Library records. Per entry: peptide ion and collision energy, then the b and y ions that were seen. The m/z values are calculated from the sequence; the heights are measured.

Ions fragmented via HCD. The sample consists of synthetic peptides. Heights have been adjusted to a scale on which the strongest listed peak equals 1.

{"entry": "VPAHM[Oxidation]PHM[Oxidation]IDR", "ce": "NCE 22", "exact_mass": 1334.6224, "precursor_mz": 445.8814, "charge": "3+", "mz_values": [175.119, 197.128, 392.692, 403.230, 466.210, 534.739, 550.265, 570.258, 581.263, 618.784, 784.377], "intensity_values": [0.048, 0.143, 0.048, 0.048, 0.095, 0.286, 0.048, 0.810, 0.048, 1.000, 0.095], "ion": ["y1", "b2", "y6^2+", "y3", "y7^2+", "y8^2+", "y4", "y9^2+", "b10^2+", "y10^2+", "y6"]}

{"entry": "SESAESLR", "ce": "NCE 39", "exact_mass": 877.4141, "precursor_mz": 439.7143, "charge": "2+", "mz_values": [175.119, 217.082, 288.203, 375.151, 375.235, 504.278, 575.315, 662.347], "intensity_values": [0.500, 0.380, 0.100, 0.080, 0.370, 0.300, 0.310, 1.000], "ion": ["y1", "b2", "y2", "b4", "y3", "y4", "y5", "y6"]}

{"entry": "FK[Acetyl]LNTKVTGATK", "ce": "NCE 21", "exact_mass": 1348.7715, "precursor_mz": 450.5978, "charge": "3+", "mz_values": [147.113, 248.160, 288.671, 318.181, 352.719, 376.219, 387.729, 403.243, 431.265, 437.263, 460.264, 477.267, 487.787, 516.298, 516.806, 545.308, 551.816, 576.335, 601.859, 646.356, 774.451], "intensity_values": [0.070, 0.020, 0.030, 0.270, 0.020, 0.060, 0.060, 0.040, 0.050, 0.060, 0.120, 0.190, 0.030, 0.010, 1.000, 0.030, 0.020, 0.250, 0.500, 0.060, 0.050], "ion": ["y1", "y2", "y6^2+", "b2", "y7^2+", "y4", "b6^2+", "y8^2+", "b3", "b7^2+", "y9^2+", "y5", "b8^2+", "b9^2+", "y10^2+", "b4", "b10^2+", "y6", "y11^2+", "b5", "b6"]}

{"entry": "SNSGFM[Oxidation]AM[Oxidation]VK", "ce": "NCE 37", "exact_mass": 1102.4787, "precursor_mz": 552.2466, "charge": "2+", "mz_values": [147.113, 202.082, 246.181, 289.114, 346.136, 379.682, 393.217, 464.254, 493.204, 611.289, 758.358, 815.379, 902.411], "intensity_values": [0.290, 1.000, 0.220, 0.120, 0.020, 0.120, 0.270, 0.450, 0.010, 0.430, 0.170, 0.210, 0.180], "ion": ["y1", "b2", "y2", "b3", "b4", "y6^2+", "y3", "y4", "b5", "y5", "y6", "y7", "y8"]}

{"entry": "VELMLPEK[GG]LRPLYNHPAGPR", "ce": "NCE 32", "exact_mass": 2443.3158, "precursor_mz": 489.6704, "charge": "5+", "mz_values": [175.119, 229.118, 249.145, 317.675, 329.193, 342.202, 374.696, 400.230, 456.228, 464.262, 473.243, 497.283, 544.974, 561.296, 586.327, 587.988, 620.339, 634.342, 639.347, 658.034, 682.372, 695.889, 739.409, 748.385, 816.958, 881.479, 930.005, 1121.585], "intensity_values": [0.030, 0.320, 0.230, 0.030, 0.060, 0.340, 0.020, 0.110, 0.010, 0.040, 0.080, 0.510, 0.080, 0.040, 0.040, 0.090, 1.000, 0.040, 0.060, 0.090, 0.050, 0.070, 0.010, 0.040, 0.110, 0.150, 0.210, 0.020], "ion": ["y1", "b2", "y5^2+", "y6^2+", "y3", "b3", "y7^2+", "y4", "y8^2+", "y12^3+", "b4", "y5", "y13^3+", "y10^2+", "b5", "y14^3+", "y15^3+", "y6", "y11^2+", "y16^3+", "b16^3+", "y12^2+", "y18^3+", "y7", "y13^2+", "y14^2+", "y15^2+", "y10"]}

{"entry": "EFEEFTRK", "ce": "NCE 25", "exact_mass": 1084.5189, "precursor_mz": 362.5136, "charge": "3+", "mz_values": [147.113, 202.634, 276.169, 277.118, 303.214, 340.690, 404.262, 405.211, 478.745, 551.330, 680.373], "intensity_values": [0.182, 0.182, 0.909, 0.136, 0.182, 0.455, 0.591, 1.000, 0.273, 0.591, 0.182], "ion": ["y1", "y3^2+", "y4^2+", "b2", "y2", "y5^2+", "y3", "y6^2+", "y7^2+", "y4", "y5"]}

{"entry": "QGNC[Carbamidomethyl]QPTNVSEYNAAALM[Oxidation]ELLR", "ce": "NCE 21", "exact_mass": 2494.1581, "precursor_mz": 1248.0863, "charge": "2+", "mz_values": [175.119, 288.203, 300.130, 401.287, 460.161, 530.330, 588.219, 677.365, 786.320, 790.449, 861.486, 900.363, 932.523, 954.480, 999.431, 1003.560, 1018.510, 1086.463, 1098.525, 1117.603, 1155.546, 1184.057, 1280.667, 1378.569, 1409.709, 1492.612, 1496.741, 1595.810, 1634.686, 1705.724, 1709.853, 1818.807, 1907.953], "intensity_values": [0.408, 0.155, 0.085, 0.099, 0.169, 0.225, 0.718, 0.380, 0.113, 0.549, 0.648, 0.113, 0.465, 0.521, 0.423, 0.296, 0.085, 0.070, 0.113, 0.479, 0.183, 0.085, 0.408, 0.113, 0.225, 0.056, 1.000, 0.268, 0.113, 0.056, 0.127, 0.056, 0.634], "ion": ["y1", "y2", "b3", "y3", "b4", "y4", "b5", "y5", "b7", "y6", "y7", "b8", "y8", "y17^2+", "b9", "y9", "y18^2+", "b10", "y19^2+", "y10", "y20^2+", "y21^2+", "y11", "b12", "y12", "b13", "y13", "y14", "b15", "b16", "y15", "b17", "y17"]}